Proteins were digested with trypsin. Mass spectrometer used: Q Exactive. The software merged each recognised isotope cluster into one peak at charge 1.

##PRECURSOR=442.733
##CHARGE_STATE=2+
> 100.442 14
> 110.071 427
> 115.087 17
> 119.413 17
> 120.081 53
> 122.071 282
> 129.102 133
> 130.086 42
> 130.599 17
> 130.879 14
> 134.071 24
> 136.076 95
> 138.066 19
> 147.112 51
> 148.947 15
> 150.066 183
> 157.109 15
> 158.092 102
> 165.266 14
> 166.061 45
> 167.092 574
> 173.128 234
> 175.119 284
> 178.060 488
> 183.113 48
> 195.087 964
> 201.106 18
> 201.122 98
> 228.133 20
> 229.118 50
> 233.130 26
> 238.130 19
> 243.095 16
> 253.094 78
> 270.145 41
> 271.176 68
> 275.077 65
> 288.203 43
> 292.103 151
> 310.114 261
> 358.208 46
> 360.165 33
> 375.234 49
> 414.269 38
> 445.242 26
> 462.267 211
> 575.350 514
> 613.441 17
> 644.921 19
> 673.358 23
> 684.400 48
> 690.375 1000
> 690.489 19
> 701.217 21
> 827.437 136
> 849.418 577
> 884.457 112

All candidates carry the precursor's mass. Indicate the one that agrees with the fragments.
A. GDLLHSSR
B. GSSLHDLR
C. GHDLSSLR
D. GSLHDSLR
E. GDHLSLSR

Answer: C, GHDLSSLR.

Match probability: 0.99
Ions assigned: 110.071 H immonium; 157.109 y1-H2O; 158.092 y1-NH3; 167.092 a2; 173.128 int LS-CO; 175.119 y1; 183.113 int LS-H2O; 195.087 b2; 201.122 int LS; 229.118 int DL; 253.094 int HD; 271.176 y2-NH3; 288.203 y2; 292.103 b3-H2O; 310.114 b3; 358.208 y3-NH3; 375.234 y3; 445.242 y4-NH3; 462.267 y4; 575.350 y5; 690.375 y6; 827.437 y7; 884.457 p